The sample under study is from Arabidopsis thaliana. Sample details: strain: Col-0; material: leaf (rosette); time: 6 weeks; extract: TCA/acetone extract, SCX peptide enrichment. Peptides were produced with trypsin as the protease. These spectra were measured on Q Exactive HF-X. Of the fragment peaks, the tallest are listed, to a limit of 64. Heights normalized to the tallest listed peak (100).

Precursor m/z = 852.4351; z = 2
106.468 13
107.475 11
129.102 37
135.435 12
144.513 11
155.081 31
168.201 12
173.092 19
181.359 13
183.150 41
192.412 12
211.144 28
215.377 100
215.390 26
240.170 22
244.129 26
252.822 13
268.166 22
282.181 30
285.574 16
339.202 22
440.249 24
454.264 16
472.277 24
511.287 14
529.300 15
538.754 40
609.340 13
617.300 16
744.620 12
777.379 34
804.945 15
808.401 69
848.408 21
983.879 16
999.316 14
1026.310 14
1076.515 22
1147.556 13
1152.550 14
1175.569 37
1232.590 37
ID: KAM[Oxidation]ETTVANNVGPLATA
Probability: 90%
Molecular formula: C71H122N20O26S | Calculated monoisotopic mass: 1702.8560 Da | Precursor error: -0.2 ppm | Intensity explained: 38% | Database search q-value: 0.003 | Protein match: 1-aminocyclopropane-1-carboxylate oxidase 4 (ACO4, Q06588) | Species: Arabidopsis thaliana | Measured neutral mass: 1702.856 Da | Stretches of unproven order: K1-V7, P13-A17
Marked peaks: 472.277: y_5 | 529.300: y_6 | 777.379: b_7 | 848.408: b_8 | 1076.515: b_10 | 538.754: b_10++ | 1175.569: b_11 | 1232.590: b_12 | 173.092: y_2-H2O | 244.129: y_3-H2O | 454.264: y_5-H2O | 511.287: y_6-H2O | 268.166: internal GPL | 282.181: internal PLA | 339.202: internal GPLA